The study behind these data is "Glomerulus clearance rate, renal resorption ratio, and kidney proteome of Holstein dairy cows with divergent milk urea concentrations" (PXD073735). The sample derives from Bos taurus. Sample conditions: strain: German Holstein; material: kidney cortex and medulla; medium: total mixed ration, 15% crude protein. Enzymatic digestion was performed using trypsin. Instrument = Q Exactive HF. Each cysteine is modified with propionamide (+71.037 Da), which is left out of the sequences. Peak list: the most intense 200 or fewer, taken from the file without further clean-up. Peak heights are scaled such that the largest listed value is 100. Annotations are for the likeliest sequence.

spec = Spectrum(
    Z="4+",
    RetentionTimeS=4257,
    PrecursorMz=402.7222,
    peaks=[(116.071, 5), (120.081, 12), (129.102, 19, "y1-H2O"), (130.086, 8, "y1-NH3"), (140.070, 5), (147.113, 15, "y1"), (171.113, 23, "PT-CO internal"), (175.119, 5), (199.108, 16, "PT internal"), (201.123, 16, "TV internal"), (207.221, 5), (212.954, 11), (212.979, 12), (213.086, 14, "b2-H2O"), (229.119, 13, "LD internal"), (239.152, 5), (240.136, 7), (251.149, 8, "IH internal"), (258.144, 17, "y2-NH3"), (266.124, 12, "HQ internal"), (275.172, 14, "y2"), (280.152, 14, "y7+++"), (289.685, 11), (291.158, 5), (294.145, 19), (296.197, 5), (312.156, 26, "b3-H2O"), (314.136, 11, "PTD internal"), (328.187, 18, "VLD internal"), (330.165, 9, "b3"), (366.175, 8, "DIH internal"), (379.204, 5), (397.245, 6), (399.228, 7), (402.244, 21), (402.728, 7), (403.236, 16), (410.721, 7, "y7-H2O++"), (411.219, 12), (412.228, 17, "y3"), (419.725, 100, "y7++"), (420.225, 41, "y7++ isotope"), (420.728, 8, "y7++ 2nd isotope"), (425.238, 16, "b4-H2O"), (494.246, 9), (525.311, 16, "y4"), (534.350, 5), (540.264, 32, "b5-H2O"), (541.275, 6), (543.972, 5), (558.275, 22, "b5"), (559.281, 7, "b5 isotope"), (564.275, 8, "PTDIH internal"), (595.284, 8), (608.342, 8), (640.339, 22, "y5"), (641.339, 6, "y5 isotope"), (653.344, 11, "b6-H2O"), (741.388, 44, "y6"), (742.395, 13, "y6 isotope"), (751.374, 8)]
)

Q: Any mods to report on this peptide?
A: No.

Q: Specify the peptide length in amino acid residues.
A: The peptide has 14 residues.

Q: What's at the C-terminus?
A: Lysine [K].

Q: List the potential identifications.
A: ETVLDIVPTDIHQK
ID confidence: firm

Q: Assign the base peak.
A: You are looking at y7++ at m/z 419.725, which corresponds to the last 7 residues (PTDIHQK), charge 2+.

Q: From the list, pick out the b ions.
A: b3 and b5.

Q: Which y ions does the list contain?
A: y1, y2, y3, y4, y5, y6 and y7.

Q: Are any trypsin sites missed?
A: Missed cleavages: none.